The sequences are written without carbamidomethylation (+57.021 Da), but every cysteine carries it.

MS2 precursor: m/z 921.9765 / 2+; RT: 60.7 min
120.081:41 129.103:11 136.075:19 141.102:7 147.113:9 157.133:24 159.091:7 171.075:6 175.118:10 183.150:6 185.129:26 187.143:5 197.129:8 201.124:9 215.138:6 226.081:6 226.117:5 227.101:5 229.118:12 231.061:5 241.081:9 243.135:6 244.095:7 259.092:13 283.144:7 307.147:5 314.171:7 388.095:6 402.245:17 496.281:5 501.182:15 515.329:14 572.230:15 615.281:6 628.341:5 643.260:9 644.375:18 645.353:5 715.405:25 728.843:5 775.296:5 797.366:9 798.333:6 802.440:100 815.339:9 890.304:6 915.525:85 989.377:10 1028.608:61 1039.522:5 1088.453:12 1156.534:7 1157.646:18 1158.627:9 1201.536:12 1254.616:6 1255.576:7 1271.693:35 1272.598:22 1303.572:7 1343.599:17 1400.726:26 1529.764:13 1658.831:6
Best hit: ALEEQ[Deamidated]NELLSAELGGLR (confidence 98%)
PTMs: deamidation on Q5
Chemical formula: C78H131N21O30
Calculated mass: 1841.9371 Da
Intensity explained: 59%
Backbone bonds with an ion: 13 of 16
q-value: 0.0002
Fragment annotation: 175.118 is y(1) +R | 402.245 is y(4) +GGL | 515.329 is y(5) +L | 644.375 is y(6) +E | 715.405 is y(7) +A | 802.440 is y(8) +S | 915.525 is y(9) +L | 1028.608 is y(10) +L | 1157.646 is y(11) +E | 1271.693 is y(12) +N | 1400.726 is y(13) +Q[Deamidated] | 1529.764 is y(14) +E | 1658.831 is y(15) +E | 185.129 is b(2) +AL | 314.171 is b(3) +E | 815.339 is b(7) | 157.133 is a(2) | 201.124 is LS internal | 215.138 is LE-CO internal | 241.081 is EE-H2O internal | 243.135 is LE internal | 244.095 is Q[Deamidated]N internal | 259.092 is EE internal

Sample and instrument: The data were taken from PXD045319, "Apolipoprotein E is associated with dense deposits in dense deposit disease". Organism of origin: Homo sapiens. Conditions of this sample: material: laser-microdissected glomeruli (FFPE kidney biopsy). Enzyme: trypsin.